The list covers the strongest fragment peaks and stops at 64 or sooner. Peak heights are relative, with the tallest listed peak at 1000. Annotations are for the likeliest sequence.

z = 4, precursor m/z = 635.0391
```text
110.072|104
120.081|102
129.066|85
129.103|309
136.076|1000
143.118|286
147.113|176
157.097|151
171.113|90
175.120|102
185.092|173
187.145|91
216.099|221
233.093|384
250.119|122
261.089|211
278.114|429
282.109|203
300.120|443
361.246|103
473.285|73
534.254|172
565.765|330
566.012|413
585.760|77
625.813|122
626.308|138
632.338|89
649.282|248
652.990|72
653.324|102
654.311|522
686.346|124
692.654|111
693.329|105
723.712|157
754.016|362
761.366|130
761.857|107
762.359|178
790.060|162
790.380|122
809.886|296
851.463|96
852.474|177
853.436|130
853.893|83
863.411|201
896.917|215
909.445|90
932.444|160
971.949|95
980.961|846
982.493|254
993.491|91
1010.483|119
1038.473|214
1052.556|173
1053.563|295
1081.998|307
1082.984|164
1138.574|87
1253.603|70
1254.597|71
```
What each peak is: 175.120: y1 | 534.254: y4 | 649.282: y5 | 762.359: y6 | 863.411: y7 | 1010.483: y8 | 1138.574: y9 | 1253.603: y10 | 761.366: y12 2+ | 809.886: y13 2+ | 896.917: y15 2+ | 932.444: y16 2+ | 980.961: y17 2+ | 654.311: y17 3+ | 1038.473: y18 2+ | 692.654: y18 3+ | 1081.998: y19 2+ | 754.016: y20 3+ | 565.765: y20 4+ | 278.114: b2 | 971.949: y17-H2O 2+ | 261.089: b2-NH3 | 250.119: a2 | 157.097: int PS-CO | 185.092: int PS | 282.109: int PSD-H2O | 300.120: int PSD | 110.072: immonium H | 120.081: immonium F | 136.076: immonium Y | 566.012: y20 4+ M+1 | 1254.597: y10 M+1
Best match: YNPSDPASSPHMDKFTLDETER
Estimated probability: 99%
Mods: none
Molecular formula: C108H161N29O40S
Matched intensity: 63%
Cleavages seen: 16 of 21
Source protein: Fumarate reductase iron-sulfur subunit (frdB, A0A4P6HL12)
Position in protein: 12-33
Order not shown by the fragments: Y1-N2, H11-M12, E19-E21

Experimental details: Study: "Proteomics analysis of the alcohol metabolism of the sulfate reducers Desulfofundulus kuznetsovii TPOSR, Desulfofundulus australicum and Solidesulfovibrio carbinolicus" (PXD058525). Sample details: material: cells; genotype: wild type; treatment: electron donor: methanol; dose: 20 mM; medium: sulfate basal medium with cobalt and vitamin B12; time: mid-exponential phase. Digestion was done with trypsin. Mass spectrometer: Orbitrap Exploris 480. Fragmentation method: HCD.